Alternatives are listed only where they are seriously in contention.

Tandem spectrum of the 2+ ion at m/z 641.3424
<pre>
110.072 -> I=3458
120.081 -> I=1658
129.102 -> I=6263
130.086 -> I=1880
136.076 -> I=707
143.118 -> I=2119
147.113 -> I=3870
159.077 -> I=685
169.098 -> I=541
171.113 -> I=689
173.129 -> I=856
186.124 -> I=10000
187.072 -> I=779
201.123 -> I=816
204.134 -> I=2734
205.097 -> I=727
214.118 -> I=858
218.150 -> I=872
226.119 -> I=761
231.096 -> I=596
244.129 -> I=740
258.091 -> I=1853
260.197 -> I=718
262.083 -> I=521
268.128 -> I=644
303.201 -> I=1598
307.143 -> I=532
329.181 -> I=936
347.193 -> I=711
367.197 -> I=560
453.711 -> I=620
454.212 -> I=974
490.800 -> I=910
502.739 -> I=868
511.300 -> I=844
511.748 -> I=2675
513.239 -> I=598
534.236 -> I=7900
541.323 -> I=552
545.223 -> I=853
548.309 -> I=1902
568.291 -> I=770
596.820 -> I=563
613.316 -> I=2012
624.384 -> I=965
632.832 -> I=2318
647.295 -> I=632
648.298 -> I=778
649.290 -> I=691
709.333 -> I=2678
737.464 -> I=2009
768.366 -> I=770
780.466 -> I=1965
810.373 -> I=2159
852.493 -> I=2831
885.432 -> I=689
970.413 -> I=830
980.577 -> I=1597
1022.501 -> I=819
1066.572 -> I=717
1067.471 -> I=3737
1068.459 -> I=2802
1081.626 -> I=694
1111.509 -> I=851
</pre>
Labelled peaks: 147.11 -> y1; 260.20 -> y2; 511.30 -> y4; 624.38 -> y5; 737.46 -> y6; 852.49 -> y7; 980.58 -> y8; 490.80 -> y8²⁺; 548.31 -> y9²⁺; 187.07 -> b2; 545.22 -> b5; 885.43 -> b8; 1022.50 -> b9; 511.75 -> b9²⁺; 568.29 -> b10²⁺; 129.10 -> y1-H2O; 130.09 -> y1-NH3; 502.74 -> b9-H2O²⁺; 159.08 -> a2; 632.83 -> prec-NH3²⁺; 110.07 -> Imm-H
Proposed sequence: DADKDIINHLK
P(correct): 99%
Runners-up: n/a
Mods: none | Elemental formula: C55H92N16O19 | Calculated monoisotopic mass: 1280.6725 Da | Mass error: -1.7 ppm | Backbone bonds with an ion: 9 of 10 | Protein's organism: Nezara viridula

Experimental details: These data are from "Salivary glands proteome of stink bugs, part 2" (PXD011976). The origin of the sample is Nezara viridula. Conditions of this sample: material: salivary glands; sex and stage: mature female; extract: soluble protein extract, trypsin digest. The protein sample was treated with trypsin for digestion. Mass spectrometer: Q Exactive Plus.